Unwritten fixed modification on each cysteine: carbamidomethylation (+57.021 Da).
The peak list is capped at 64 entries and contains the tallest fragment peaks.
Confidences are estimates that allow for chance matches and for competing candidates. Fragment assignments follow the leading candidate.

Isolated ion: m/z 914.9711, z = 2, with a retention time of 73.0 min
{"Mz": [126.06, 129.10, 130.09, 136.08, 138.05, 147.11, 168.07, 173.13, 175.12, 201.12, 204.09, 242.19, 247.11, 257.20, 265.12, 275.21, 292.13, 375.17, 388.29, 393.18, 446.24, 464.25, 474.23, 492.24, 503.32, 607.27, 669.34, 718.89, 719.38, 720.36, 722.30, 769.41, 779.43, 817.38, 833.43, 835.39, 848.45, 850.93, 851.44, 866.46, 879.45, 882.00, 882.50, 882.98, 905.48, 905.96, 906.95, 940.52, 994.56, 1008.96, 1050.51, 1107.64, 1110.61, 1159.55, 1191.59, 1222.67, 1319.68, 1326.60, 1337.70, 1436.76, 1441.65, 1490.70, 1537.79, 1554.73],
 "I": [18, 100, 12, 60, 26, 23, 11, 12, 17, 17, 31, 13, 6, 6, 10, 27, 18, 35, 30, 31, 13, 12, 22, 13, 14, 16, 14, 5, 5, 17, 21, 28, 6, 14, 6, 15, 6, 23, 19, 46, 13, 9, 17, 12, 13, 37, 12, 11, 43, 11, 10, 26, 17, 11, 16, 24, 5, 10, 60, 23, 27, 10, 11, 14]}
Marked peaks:
129.10 y1-H2O+
130.09 y1-NH3+
136.08 immonium Y
147.11 y1+
257.20 y2-H2O+
275.21 y2+
292.13 b3+
375.17 b4-H2O+
388.29 y3+
393.18 b4+
503.32 y4+
718.89 y12++
769.41 y13++
850.93 y14++
879.45 y15++
905.96 precursor-H2O++
1436.76 y12+
1441.65 b13+
1537.79 y13+
1554.73 b14+
First choice: AGYTLDDIKSFDDLKK
Assignment confidence: 0.99
Chemical formula: C82H129N19O28 | Theoretical neutral mass: 1827.9254 Da | Mass error: +1.2 ppm | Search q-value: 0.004 | Neutral mass: 1827.928 Da

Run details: The enzyme used for digestion was trypsin.